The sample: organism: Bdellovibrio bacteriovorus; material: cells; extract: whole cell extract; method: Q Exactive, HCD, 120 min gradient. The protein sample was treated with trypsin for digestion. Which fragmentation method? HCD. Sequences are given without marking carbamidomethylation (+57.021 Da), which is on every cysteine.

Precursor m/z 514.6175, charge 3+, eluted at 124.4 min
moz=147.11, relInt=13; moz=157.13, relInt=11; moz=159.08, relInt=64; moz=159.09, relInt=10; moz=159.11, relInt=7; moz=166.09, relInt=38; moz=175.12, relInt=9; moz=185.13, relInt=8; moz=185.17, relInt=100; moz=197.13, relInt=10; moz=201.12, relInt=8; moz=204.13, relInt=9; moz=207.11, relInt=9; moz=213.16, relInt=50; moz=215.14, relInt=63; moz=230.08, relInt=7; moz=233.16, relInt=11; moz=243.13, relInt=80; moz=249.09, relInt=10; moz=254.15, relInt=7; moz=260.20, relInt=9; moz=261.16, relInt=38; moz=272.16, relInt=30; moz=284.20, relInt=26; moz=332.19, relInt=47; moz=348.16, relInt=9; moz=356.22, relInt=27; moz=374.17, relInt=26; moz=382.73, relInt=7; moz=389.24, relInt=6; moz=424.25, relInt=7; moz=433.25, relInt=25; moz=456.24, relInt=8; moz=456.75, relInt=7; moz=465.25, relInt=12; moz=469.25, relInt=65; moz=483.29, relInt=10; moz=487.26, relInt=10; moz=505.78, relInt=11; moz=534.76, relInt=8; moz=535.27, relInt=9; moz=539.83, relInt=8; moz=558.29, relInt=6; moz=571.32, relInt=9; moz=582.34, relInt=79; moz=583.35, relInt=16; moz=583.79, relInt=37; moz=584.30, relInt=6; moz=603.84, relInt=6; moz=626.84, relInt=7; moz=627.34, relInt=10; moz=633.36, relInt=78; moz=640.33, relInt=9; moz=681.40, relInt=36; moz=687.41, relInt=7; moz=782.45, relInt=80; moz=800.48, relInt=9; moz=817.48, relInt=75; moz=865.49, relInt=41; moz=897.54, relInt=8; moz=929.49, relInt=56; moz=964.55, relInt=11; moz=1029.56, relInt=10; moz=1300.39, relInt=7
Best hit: SALEIVM[+15.9949]TVLHAGGK
Assignment confidence: 50%
Not ruled out: SALELVM[+15.9949]TVLHAGGK (confidence 50%)
Matched peaks (first sequence): {"147.11": "y1", "159.08": "b2", "204.13": "y2", "254.15": "b3-H2O", "261.16": "y3", "272.16": "b3", "332.19": "y4", "348.16": "internal VM[+15.9949]T", "356.22": "internal LEI", "382.73": "y8-H2O 2+", "433.25": "y9-CH4SO 2+", "456.24": "y9-H2O 2+", "465.25": "y9 2+", "469.25": "y5", "505.78": "y10-H2O 2+", "571.32": "y11 2+", "582.34": "y6", "626.84": "y12-H2O 2+", "627.34": "y12-NH3 2+", "681.40": "y7", "782.45": "y8", "865.49": "y9-CH4SO", "929.49": "y9", "964.55": "y10-CH4SO"}